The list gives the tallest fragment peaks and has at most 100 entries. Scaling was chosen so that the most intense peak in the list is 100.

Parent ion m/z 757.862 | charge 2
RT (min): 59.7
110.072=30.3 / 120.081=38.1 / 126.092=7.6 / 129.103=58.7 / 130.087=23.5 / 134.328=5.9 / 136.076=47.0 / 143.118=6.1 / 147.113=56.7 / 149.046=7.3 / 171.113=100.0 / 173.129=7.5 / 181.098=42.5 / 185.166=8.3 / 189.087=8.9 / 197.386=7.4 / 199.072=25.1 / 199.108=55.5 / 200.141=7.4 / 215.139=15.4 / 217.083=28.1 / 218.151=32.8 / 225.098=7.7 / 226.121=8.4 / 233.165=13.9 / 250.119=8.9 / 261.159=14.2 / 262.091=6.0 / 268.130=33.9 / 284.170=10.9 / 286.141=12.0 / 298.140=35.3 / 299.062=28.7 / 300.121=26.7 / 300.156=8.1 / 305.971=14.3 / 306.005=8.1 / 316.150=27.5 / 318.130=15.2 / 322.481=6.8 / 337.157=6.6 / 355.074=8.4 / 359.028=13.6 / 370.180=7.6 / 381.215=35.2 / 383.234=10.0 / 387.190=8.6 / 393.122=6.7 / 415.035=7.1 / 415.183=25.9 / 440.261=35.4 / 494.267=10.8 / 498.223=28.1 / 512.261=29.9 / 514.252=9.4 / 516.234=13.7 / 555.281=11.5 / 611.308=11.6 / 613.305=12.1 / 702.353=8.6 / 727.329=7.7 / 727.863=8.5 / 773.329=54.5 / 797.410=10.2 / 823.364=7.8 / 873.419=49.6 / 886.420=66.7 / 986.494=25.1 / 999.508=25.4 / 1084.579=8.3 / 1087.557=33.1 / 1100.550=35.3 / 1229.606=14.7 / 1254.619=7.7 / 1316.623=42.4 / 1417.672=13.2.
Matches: {"PTSETIIC[Carbamidomethyl]TMYAK": 0.99}
Modified residues: carbamidomethylation on C8
Chemical formula: C65H107N15O22S2
Monoisotopic mass: 1513.7157 Da
Matched intensity: 62%
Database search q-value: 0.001
Protein: Proline--tRNA ligase 2 (proS2, Q18CD7)
Residues: 115-127
Precursor neutral mass: 1513.709 Da
What each peak is: 147.113 (y1+ +K), 218.151 (y2+ +A), 381.215 (y3+ +Y), 512.261 (y4+ +M), 613.305 (y5+ +T), 773.329 (y6+ +C[Carbamidomethyl]), 886.420 (y7+ +I), 999.508 (y8+ +I), 1100.550 (y9+ +T), 1229.606 (y10+ +E), 1316.623 (y11+ +S), 1417.672 (y12+ +T), 199.108 (b2+ +PT), 286.141 (b3+ +S), 415.183 (b4+ +E), 516.234 (b5+ +T), 129.103 (y1-H2O+), 130.087 (y1-NH3+), 200.141 (y2-H2O+), 181.098 (b2-H2O+), 268.130 (b3-H2O+), 498.223 (b5-H2O+), 611.308 (b6-H2O+), 171.113 (a2+), 387.190 (a4+), 189.087 (int. TS), 199.072 (int. SE-H2O), 215.139 (int. TI), 217.083 (int. SE), 300.121 (int. TSE-H2O), 318.130 (int. TSE), 136.076 (imm. Y)

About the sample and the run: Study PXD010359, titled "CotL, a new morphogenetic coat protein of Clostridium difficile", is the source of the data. Species: Clostridioides difficile 630. Sample details: strain: 630; material: spores; extract: total spore proteins, urea 8 M. Proteolysis was carried out with trypsin. Spectra were recorded on Q Exactive HF using HCD fragmentation.